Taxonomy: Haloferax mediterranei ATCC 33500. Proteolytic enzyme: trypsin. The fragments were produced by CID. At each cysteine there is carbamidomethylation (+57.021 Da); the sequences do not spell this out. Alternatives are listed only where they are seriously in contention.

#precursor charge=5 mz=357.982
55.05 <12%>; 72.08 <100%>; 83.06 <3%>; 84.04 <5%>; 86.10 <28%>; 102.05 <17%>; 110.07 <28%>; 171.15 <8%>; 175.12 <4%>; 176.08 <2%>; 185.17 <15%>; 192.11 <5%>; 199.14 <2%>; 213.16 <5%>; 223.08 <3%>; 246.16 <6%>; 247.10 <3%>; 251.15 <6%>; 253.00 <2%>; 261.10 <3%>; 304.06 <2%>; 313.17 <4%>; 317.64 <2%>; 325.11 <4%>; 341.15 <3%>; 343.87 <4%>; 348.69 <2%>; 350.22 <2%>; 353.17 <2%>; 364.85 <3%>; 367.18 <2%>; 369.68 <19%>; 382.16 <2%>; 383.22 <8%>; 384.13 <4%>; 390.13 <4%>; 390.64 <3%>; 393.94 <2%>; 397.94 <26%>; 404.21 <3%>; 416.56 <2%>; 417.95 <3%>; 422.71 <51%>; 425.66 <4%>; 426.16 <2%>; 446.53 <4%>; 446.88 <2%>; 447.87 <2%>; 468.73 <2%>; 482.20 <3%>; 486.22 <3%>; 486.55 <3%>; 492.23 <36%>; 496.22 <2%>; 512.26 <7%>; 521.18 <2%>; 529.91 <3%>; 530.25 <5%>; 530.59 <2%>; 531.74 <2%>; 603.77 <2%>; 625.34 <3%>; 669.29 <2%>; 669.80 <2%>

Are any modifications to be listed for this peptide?
The answer is no.

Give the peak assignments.
72.08: Imm-V
492.23: y12+++
110.07: Imm-H
86.10: Imm-L/I
102.05: Imm-E
185.17: VL-CO internal
171.15: a2
383.22: y3
512.26: y4
246.16: y2
84.04: Imm-E-H2O
213.16: VL internal
192.11: y3++
530.25: y13+++ 13C
446.53: y11+++
384.13: HMD internal
175.12: y1
313.17: y5++
404.21: y7-H2O++
529.91: y13+++
625.34: y5
348.69: y6++
350.22: VLH internal
669.29: y11++
468.73: y8-H2O++

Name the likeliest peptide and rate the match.
VVLHMDHEEAIEHAR
Estimated probability: 0.99
Alternative assignments: nothing close

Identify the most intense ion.
The peak at m/z 72.08 is the ion Imm-V, which here means the immonium ion of valine.

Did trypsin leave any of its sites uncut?
No site was missed.

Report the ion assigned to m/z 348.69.
The signal at m/z 348.69 corresponds to y6++, namely the last 6 residues (AIEHAR), charge 2+.